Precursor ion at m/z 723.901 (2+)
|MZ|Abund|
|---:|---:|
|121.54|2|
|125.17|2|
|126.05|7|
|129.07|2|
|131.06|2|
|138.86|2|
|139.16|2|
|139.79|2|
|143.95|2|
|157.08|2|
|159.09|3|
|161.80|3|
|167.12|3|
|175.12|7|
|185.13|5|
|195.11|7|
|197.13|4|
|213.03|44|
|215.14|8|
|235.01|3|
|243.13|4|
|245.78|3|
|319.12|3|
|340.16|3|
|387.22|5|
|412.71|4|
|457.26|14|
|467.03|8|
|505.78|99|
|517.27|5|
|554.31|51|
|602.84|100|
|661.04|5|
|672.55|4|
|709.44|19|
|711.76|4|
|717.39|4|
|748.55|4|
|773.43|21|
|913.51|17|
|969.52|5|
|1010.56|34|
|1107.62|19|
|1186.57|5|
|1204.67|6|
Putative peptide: EIPPPPVTVGIGDR
Posterior probability: 0.99
Modifications: none; Calculated mass: 1445.7878 Da; Share of listed intensity explained: 68%; Cleavages seen: 7 of 13; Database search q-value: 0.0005; Protein: SD-repeat containing protein B domain-containing protein (THSYN_24390, A0A2K8UDV8); Neutral mass: 1445.787 Da; Residues whose order the peaks leave open: E1-I2, P6-V7, T8-V9, G10-D13
Interpreted peaks: 167.12 is int(PP-CO), 175.12 is y1+, 195.11 is int(PP), 197.13 is int(PV), 215.14 is a2+, 243.13 is b2+, 457.26 is y9++, 505.78 is y10++, 517.27 is y5+, 554.31 is y11++, 602.84 is y12++, 717.39 is y7+, 913.51 is y9+, 1010.56 is y10+, 1107.62 is y11+, 1204.67 is y12+

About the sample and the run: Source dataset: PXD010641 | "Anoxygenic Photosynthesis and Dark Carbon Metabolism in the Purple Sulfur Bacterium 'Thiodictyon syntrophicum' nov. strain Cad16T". Sample: Candidatus Thiodictyon syntrophicum str. Cad16. Conditions of this sample: strain: Cad16T; genome: GCA_002813775.1; material: cells from in situ dialysis bag culture; medium: autotrophic Pfennig's medium II; setting: Lake Cadagno chemocline, in situ. Proteolysis: trypsin. Acquisition: HCD on Q Exactive.